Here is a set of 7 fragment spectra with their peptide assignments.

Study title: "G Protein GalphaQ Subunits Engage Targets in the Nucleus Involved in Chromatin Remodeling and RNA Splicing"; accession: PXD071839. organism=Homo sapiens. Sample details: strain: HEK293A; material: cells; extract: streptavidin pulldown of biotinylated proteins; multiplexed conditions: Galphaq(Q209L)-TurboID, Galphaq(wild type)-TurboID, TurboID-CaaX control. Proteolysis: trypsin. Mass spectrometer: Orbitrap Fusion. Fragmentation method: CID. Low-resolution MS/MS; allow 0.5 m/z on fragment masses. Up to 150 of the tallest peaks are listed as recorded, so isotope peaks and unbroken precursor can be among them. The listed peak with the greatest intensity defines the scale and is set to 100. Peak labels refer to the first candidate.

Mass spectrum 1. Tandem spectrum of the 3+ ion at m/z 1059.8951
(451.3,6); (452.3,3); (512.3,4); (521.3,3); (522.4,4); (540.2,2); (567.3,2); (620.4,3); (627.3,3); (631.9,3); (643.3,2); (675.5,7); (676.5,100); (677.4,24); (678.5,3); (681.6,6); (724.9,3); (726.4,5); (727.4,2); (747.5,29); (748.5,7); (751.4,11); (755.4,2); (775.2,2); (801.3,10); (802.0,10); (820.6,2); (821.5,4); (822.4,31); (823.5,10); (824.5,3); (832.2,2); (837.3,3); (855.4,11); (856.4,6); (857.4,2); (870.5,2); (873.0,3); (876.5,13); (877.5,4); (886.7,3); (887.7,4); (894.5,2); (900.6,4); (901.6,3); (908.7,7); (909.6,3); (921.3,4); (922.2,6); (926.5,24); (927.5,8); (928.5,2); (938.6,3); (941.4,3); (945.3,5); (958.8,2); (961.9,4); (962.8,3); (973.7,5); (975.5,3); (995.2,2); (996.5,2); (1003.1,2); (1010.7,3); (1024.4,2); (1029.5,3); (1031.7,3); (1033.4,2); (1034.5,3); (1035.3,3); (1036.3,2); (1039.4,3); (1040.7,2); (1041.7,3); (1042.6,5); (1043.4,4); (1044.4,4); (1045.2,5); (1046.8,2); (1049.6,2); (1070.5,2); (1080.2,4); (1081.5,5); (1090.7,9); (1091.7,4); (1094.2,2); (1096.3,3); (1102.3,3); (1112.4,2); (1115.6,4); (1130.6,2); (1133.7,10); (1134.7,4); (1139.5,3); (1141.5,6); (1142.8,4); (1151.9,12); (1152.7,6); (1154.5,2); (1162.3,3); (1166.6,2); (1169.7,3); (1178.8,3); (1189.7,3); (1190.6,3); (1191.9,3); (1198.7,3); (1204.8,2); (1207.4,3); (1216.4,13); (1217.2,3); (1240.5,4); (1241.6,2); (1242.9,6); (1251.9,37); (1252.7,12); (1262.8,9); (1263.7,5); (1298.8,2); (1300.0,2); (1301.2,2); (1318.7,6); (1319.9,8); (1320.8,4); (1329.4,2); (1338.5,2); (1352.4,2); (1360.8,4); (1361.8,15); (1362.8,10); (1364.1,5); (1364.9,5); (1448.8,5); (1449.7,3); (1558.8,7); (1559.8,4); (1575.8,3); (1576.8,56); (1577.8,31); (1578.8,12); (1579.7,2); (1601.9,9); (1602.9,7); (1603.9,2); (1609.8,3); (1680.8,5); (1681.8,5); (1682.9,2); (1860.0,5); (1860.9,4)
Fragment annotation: 451.3: y1 +K[+304.2071] | 522.4: y2 +A | 676.5: y4 +PG | 747.5: y5 +A | 876.5: y6 +E | 1090.7: y8 +DV | 1189.7: y9 +V | 1318.7: y10 +E | 1601.9: y13 +PSV | 801.3: y13(2+) | 521.3: b2 +[+304.2071]-TD | 620.4: b3 +V | 751.4: b4 +M | 822.4: b5 +A | 1034.5: b7 +PD | 1133.7: b8 +V | 1262.8: b9 +E | 1361.8: b10 +V | 1448.8: b11 +S | 1576.8: b12 +Q | 1860.0: b15 +PSV | 1151.9: b19(2+) | 1216.4: b20(2+) +E | 1251.9: b21(2+) +A | 1115.6: b8-H2O | 677.4: y4 isotope | 748.5: y5 isotope | 823.5: b5 isotope | 877.5: y6 isotope | 1035.3: b7 isotope | 1091.7: y8 isotope | 1134.7: b8 isotope | 1190.6: y9 isotope | 1263.7: b9 isotope | 1362.8: b10 isotope | 1449.7: b11 isotope | 1577.8: b12 isotope | 1602.9: y13 isotope | 1860.9: b15 isotope
Ranked matches:
1. [+304.2071]-TDVMAPDVEVSQPSVEVDVEAPGAK[+304.2071] (firm, 99%)

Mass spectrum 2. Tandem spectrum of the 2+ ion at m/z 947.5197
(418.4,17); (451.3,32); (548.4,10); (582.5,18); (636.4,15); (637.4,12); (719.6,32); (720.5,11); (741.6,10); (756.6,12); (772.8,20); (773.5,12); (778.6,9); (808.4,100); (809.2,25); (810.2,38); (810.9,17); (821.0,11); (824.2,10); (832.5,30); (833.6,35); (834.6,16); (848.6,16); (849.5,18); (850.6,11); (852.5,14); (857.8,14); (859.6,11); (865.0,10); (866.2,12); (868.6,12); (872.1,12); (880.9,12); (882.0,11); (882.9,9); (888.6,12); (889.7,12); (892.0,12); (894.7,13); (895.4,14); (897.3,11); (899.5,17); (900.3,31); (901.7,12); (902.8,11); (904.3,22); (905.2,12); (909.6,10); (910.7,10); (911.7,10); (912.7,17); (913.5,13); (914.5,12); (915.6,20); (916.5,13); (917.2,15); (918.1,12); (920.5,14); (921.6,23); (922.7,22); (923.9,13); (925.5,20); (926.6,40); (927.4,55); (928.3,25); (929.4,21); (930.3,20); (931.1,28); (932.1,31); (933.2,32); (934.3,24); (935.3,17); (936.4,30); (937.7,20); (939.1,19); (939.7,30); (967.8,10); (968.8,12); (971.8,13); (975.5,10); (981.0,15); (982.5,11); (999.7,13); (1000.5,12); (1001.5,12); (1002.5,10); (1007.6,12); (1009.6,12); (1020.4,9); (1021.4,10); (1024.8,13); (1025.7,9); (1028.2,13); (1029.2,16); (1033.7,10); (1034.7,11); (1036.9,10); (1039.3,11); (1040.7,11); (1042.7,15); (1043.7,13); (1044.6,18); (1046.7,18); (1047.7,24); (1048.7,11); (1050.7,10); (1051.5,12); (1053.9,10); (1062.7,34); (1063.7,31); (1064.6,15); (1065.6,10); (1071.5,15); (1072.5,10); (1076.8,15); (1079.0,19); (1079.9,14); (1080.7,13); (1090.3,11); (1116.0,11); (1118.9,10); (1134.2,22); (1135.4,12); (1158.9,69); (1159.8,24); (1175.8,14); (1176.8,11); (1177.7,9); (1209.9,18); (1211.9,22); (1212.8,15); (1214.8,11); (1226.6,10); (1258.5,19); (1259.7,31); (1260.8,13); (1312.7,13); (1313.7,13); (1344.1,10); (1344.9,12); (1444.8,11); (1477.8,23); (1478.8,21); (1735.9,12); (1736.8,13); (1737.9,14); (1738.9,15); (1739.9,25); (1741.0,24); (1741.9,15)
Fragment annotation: 451.3: y1 +K[+304.2071] | 582.5: y2 +M | 719.6: y3 +H | 832.5: y4 +L | 1046.7: y6 +VD | 418.4: b1 +[+304.2071]-I | 636.4: b3 +SM | 848.6: b5 +PD | 1062.7: b7 +VD | 1175.8: b8 +L | 1312.7: b9 +H | 1044.6: b7-H2O | 720.5: y3 isotope | 1176.8: b8 isotope | 1313.7: b9 isotope
Ranked matches:
1. [+304.2071]-ISMPDVDLHMK[+304.2071] (good, 90%)

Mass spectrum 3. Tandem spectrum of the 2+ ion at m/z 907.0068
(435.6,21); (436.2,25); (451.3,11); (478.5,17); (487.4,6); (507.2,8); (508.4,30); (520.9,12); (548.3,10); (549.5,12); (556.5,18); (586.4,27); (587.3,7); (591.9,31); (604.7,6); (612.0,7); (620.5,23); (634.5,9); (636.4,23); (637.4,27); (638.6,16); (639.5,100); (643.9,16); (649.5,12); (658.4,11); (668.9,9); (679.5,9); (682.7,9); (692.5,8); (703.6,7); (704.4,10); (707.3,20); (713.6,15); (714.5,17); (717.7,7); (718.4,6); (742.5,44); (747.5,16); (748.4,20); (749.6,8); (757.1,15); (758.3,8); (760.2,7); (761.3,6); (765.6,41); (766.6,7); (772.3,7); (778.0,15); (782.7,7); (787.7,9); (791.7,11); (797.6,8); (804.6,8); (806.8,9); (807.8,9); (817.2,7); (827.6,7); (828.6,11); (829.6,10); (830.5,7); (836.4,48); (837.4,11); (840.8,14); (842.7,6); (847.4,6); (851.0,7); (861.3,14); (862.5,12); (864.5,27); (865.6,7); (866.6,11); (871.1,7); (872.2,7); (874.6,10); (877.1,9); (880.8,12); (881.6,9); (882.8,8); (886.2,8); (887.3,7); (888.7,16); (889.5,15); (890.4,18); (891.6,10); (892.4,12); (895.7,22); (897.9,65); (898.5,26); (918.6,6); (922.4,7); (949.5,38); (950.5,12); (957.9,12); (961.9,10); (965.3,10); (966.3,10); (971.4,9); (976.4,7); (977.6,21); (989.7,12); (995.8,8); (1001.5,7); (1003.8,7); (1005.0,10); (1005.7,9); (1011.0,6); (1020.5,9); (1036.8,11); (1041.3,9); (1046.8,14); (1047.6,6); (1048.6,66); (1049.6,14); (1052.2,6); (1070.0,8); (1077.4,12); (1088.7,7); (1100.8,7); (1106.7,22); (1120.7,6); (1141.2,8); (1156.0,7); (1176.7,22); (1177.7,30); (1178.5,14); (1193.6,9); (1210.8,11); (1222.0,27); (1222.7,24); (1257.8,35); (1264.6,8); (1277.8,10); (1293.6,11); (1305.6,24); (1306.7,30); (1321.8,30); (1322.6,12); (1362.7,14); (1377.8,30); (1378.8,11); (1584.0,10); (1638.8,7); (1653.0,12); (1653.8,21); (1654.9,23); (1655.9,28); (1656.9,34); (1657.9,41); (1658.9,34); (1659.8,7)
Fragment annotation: 451.3: y1 +K[+304.2071] | 508.4: y2 +G | 637.4: y3 +E | 765.6: y4 +Q | 864.5: y5 +V | 977.6: y6 +L | 1106.7: y7 +E | 1177.7: y8 +A | 1306.7: y9 +E | 1377.8: y10 +A | 436.2: b1 +[+304.2071]-M | 507.2: b2 +A | 636.4: b3 +E | 707.3: b4 +A | 836.4: b5 +E | 949.5: b6 +L | 1048.6: b7 +V | 1176.7: b8 +Q | 1305.6: b9 +E | 1362.7: b10 +G | 748.4: y4-NH3 | 847.4: y5-NH3 | 1088.7: y7-H2O | 897.9: precursor-H2O(2+) | 749.6: y4-NH3 isotope | 766.6: y4 isotope | 837.4: b5 isotope | 865.6: y5 isotope | 950.5: b6 isotope | 1049.6: b7 isotope | 1178.5: y8 isotope | 1378.8: y10 isotope
Ranked matches:
1. [+304.2071]-MAEAELVQEGK[+304.2071] (firm, 99%)

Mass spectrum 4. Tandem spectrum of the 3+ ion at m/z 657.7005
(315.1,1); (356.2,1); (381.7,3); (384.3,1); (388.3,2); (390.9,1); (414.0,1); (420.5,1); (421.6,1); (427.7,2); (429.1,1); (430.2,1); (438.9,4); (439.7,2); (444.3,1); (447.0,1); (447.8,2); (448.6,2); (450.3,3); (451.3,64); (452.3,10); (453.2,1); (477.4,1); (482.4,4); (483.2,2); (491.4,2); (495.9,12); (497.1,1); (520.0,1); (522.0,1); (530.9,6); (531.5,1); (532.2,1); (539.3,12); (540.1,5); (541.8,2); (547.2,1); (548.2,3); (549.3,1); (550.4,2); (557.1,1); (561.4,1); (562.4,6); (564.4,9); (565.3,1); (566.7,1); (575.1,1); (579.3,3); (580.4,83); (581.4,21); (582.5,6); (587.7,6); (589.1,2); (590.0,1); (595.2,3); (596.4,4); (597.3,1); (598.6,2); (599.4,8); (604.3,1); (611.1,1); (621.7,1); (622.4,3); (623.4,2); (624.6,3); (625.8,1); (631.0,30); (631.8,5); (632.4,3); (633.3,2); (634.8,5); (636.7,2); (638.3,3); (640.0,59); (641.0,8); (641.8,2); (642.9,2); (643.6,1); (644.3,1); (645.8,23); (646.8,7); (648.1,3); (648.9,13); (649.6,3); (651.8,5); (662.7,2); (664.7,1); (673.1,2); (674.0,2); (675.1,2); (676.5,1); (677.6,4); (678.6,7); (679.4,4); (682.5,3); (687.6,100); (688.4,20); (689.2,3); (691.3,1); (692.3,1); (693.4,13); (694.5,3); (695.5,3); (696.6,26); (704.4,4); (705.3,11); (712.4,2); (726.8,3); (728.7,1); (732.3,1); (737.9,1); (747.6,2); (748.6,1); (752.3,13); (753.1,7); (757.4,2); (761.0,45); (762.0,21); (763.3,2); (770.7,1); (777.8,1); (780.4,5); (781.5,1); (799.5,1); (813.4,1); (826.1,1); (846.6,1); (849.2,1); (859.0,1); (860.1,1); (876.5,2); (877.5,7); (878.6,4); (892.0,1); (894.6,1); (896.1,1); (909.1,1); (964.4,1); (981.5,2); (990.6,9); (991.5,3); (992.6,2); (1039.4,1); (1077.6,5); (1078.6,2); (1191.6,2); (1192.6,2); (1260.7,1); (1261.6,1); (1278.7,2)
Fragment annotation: 451.3: y1 +K[+304.2071] | 580.4: y2 +E | 693.4: y3 +L | 491.4: y6(2+) +SNS | 548.2: b2 +[+304.2071]-DQ | 990.6: b6 | 495.9: b6(2+) | 1077.6: b7 +S | 1278.7: b9 +NS | 640.0: b9(2+) | 696.6: b10(2+) +L | 761.0: b11(2+) +E | 562.4: y2-H2O | 631.0: b9-H2O(2+) | 687.6: b10-H2O(2+) | 452.3: y1 isotope | 549.3: b2 isotope | 581.4: y2 isotope | 694.5: y3 isotope | 991.5: b6 isotope | 1078.6: b7 isotope
Ranked matches:
1. [+304.2071]-DQLTDLSNSLEK[+304.2071] (firm, 99%)

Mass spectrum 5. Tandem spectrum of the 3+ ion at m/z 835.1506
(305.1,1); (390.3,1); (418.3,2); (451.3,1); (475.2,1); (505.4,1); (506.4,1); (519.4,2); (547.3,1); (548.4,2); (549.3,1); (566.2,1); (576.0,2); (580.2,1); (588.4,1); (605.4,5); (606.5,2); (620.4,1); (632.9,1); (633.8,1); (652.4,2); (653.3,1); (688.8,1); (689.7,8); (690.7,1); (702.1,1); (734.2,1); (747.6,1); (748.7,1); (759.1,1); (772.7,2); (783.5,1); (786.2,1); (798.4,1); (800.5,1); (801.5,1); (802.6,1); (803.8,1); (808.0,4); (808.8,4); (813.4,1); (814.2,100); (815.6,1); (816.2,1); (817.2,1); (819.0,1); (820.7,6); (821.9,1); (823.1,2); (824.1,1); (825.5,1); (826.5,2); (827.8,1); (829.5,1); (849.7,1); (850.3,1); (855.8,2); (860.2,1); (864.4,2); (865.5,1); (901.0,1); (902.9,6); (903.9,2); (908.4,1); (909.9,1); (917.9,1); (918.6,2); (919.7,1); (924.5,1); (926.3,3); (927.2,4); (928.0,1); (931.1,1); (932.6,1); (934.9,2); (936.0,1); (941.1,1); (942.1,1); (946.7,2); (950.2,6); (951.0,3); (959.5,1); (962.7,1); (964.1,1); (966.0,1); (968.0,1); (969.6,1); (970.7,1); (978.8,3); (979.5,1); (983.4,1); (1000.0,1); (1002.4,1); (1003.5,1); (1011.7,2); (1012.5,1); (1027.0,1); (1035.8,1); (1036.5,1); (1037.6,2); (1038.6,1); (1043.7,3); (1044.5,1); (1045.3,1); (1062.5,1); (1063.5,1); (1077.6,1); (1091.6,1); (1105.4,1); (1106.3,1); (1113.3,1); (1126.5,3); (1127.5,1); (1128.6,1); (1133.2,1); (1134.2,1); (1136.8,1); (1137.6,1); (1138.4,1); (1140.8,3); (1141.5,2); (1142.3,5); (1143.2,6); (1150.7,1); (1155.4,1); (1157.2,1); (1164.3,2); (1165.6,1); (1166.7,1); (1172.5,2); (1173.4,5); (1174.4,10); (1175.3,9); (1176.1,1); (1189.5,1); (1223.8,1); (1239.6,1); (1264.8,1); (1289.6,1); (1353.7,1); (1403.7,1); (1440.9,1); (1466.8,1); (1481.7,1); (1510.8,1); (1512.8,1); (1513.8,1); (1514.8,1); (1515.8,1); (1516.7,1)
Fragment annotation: 548.4: y2 +PK[+304.2071] | 605.4: y3 +G | 1037.6: y4 +K[+304.2071] | 689.7: y7(2+) +LNL | 820.7: y9(2+) +FD | 1043.7: y13(2+) | 418.3: b1 +[+304.2071]-I | 652.4: b3 +SM[+15.9949] | 1126.5: b7 | 950.2: b11(2+) | 978.8: b12(2+) +G | 549.3: y2 isotope | 606.5: y3 isotope | 653.3: b3 isotope | 1038.6: y4 isotope | 1127.5: b7 isotope
Ranked matches:
1. [+304.2071]-ISM[+15.9949]PDFDLNLK[+304.2071]GPK[+304.2071] (firm, 98%)

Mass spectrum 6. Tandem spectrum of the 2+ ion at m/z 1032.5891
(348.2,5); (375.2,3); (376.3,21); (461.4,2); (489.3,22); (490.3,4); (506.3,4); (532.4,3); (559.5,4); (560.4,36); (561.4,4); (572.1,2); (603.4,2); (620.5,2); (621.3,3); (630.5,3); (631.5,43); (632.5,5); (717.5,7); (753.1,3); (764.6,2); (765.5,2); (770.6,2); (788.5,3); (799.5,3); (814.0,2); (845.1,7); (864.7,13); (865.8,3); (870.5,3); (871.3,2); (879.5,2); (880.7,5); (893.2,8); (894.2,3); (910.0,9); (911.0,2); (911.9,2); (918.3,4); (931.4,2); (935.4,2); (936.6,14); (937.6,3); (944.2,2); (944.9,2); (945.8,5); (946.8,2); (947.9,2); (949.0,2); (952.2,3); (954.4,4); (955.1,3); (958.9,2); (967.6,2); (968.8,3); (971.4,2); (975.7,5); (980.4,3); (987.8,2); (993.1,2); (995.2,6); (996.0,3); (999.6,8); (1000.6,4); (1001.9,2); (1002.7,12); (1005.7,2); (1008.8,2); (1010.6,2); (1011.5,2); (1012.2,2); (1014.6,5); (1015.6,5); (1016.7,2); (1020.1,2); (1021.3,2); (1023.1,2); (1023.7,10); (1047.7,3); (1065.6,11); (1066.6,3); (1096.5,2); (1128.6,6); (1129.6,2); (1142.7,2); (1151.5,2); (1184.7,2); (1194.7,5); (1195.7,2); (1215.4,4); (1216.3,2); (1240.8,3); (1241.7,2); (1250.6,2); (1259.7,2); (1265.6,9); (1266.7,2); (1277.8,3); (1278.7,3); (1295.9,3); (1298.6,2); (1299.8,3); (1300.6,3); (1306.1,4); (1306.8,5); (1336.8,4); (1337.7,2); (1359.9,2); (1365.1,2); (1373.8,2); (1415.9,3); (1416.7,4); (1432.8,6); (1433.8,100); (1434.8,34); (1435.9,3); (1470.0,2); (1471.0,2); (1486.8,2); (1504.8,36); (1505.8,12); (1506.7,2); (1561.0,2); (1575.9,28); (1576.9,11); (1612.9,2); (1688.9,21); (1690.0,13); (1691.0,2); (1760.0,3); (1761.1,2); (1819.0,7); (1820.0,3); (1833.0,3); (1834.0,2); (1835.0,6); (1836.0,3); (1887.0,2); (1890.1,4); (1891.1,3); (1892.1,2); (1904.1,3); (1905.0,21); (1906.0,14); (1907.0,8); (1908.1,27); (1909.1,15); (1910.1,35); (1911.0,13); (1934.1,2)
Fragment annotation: 375.2: y3 +EAR | 936.6: y5 +K[+304.2071]E | 1065.6: y6 +E | 1194.7: y7 +E | 1265.6: y8 +A | 1336.8: y9 +A | 1433.8: y10 +P | 1504.8: y11 +A | 1575.9: y12 +A | 1688.9: y13 +L | 376.3: b1 +[+304.2071]-A | 489.3: b2 +L | 560.4: b3 +A | 631.5: b4 +A | 799.5: b6 +PA | 870.5: b7 +A | 999.6: b8 +E | 1128.6: b9 +E | 1561.0: b10 +K[+304.2071] | 1819.0: b12 +EE | 910.0: b12(2+) | 1890.1: b13 +A | 1047.7: y6-H2O | 1415.9: y10-H2O | 1416.7: y10-NH3 | 348.2: a1 | 461.4: a2 | 532.4: a3 | 603.4: a4 | 1023.7: precursor-H2O(2+) | 490.3: b2 isotope | 561.4: b3 isotope | 632.5: b4 isotope | 937.6: y5 isotope | 1000.6: b8 isotope | 1066.6: y6 isotope | 1129.6: b9 isotope | 1195.7: y7 isotope | 1266.7: y8 isotope | 1337.7: y9 isotope | 1434.8: y10 isotope | 1505.8: y11 isotope | 1576.9: y12 isotope | 1820.0: b12 isotope | 1891.1: b13 isotope
Ranked matches:
1. [+304.2071]-ALAAPAAEEK[+304.2071]EEAR (firm, 99%)

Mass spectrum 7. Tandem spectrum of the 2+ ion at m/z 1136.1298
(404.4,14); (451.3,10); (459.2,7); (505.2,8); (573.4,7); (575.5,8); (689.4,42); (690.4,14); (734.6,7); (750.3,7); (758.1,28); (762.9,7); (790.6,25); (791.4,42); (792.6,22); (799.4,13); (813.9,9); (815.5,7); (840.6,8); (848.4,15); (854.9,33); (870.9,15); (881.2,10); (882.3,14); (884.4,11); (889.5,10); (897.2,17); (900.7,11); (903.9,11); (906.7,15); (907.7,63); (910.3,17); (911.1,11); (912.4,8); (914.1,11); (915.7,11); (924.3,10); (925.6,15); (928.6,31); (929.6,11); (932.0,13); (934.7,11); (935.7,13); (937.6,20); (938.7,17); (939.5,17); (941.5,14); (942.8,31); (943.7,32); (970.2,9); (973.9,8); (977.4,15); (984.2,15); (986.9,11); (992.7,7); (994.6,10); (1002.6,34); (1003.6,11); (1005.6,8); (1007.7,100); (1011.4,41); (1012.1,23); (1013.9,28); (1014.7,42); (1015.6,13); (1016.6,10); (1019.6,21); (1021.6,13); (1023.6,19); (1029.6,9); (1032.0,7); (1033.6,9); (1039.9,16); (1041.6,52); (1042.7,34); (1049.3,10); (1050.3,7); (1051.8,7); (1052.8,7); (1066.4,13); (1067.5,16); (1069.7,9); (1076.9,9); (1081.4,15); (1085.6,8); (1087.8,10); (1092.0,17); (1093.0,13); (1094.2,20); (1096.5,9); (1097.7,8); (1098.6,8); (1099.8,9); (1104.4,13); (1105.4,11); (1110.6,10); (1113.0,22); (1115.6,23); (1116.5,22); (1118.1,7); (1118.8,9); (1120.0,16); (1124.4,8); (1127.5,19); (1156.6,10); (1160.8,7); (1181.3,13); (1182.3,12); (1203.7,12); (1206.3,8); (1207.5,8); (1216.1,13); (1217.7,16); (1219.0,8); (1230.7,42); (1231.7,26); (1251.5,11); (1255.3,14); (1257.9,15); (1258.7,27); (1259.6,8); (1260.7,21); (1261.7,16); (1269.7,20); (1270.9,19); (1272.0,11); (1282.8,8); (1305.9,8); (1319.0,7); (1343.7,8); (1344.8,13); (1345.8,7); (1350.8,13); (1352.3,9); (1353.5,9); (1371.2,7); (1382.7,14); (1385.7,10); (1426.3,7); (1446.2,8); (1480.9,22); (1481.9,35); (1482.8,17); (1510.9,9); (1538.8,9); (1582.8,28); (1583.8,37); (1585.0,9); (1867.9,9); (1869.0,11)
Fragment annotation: 451.3: y1 +K[+304.2071] | 734.6: y4 +PEG | 791.4: y5 +G | 928.6: y6 +H | 1041.6: y7 +I | 1156.6: y8 +D | 1269.7: y9 +I | 1481.9: y11 +PD | 1582.8: y12 +T | 1867.9: y15 +GID | 934.7: y15(2+) | 404.4: b1 +[+304.2071]-V | 689.4: b4 +GID | 790.6: b5 +T | 1002.6: b7 +PD | 1115.6: b8 +I | 1230.7: b9 +D | 1343.7: b10 +I | 1480.9: b11 +H | 840.6: y13-H2O(2+) | 1127.5: precursor-H2O(2+) | 690.4: b4 isotope | 792.6: y5 isotope | 929.6: y6 isotope | 1003.6: b7 isotope | 1042.7: y7 isotope | 1231.7: b9 isotope | 1482.8: y11 isotope | 1869.0: y15 isotope
Ranked matches:
1. [+304.2071]-VGIDTPDIDIHGPEGK[+304.2071] (firm, 99%)